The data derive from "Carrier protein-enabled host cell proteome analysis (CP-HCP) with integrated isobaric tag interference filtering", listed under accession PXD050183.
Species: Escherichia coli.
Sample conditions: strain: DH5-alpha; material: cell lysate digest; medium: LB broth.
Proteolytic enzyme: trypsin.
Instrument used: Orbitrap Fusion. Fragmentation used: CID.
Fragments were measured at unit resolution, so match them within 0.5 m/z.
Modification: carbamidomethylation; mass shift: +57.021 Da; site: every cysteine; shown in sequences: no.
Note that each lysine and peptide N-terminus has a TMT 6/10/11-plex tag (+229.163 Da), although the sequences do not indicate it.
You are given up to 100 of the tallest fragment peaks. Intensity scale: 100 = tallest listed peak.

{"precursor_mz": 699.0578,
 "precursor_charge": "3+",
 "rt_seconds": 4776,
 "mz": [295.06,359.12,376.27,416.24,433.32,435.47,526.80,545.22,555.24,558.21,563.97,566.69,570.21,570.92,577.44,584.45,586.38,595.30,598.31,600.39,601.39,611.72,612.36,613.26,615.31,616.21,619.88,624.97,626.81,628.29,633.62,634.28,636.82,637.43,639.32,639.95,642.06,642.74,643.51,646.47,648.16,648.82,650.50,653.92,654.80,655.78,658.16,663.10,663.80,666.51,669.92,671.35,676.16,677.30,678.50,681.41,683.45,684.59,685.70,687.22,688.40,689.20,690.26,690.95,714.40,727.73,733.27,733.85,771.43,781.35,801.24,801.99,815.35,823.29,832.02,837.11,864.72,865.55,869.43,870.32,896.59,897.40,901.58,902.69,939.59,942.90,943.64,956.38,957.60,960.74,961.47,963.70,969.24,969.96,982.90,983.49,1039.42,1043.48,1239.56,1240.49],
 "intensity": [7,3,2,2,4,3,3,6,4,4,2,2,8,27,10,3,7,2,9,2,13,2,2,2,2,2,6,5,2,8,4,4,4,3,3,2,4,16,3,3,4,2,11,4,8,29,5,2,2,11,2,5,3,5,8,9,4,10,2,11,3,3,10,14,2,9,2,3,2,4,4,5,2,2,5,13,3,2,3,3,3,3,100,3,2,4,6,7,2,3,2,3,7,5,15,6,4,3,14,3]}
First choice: HWIDFDAGQLIHGK
Est. probability: 90%
Mods: only the fixed ones
Formula: C92[13C]8H149N23[15N]2O24
Explained intensity: 9%
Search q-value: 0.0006
Source protein: Altronate dehydratase (uxaA, P42604)
Residues: 441-454
Protein's organism: Escherichia coli
Observed mass: 2094.152 Da
Order not shown by the fragments: H1-I3, F5-D6, A7-Q9
Peak assignments:
376.27 y1
433.32 y2
570.21 y3
577.44 b8-H2O^2 or y13^3
650.50 b9^2
666.51 b3
683.45 y4
781.35 b4
1043.48 b6